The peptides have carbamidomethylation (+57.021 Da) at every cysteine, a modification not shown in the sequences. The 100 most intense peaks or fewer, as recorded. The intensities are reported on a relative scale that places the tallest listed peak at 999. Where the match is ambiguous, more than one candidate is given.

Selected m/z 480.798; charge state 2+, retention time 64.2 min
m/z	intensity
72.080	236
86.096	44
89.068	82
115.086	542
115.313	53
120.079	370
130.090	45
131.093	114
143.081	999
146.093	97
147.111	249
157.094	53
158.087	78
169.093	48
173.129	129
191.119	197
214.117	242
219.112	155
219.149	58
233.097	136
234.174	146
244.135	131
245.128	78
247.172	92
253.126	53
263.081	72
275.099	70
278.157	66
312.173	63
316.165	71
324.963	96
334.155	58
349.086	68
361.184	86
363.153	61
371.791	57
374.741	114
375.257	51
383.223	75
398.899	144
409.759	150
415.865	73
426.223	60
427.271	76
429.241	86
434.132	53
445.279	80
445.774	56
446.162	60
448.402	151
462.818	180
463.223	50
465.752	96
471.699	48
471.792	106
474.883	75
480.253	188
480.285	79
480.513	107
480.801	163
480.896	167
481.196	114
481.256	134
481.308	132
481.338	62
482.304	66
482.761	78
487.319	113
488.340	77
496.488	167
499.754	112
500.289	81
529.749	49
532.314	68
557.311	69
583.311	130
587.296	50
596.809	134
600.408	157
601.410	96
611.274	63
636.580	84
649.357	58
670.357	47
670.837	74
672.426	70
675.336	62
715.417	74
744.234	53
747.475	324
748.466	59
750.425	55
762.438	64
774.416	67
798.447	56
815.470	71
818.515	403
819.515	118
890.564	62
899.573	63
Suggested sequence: AAAFLQLVK, near certain, 99%
PTMs: none
Theoretical neutral mass: 959.5804 Da
Share of listed intensity explained: 38%
Protein: Small glutamine-rich tetratricopeptide repeat-containing protein beta (L484_009109, W9QR79)
Residues: 62-70
Measured neutral mass: 959.581 Da
Order not fixed by the main ion series: Q6-L7
Matched peaks: 72.080 = immonium V | 86.096 = immonium L/I | 115.086 = a2 | 120.079 = immonium F | 143.081 = b2 | 147.111 = y1 | 214.117 = b3 | 361.184 = b4 | 409.759 = y7^2 | 445.279 = y8^2 | 471.792 = prec-H2O^2 | 487.319 = y4 | 600.408 = y5 | 601.410 = y5 iso1 | 715.417 = b7 | 747.475 = y6 | 818.515 = y7 | 819.515 = y7 iso1

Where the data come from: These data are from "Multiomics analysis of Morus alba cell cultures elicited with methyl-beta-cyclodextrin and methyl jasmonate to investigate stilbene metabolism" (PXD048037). The sample was sourced from Morus alba. The sample: material: suspension culture cells; extract: total protein, phenol extraction, tryptic digest; time: 72 h. The digesting enzyme was trypsin. How were the spectra acquired? On 6550 iFunnel Q-TOF LC/MS, using CID.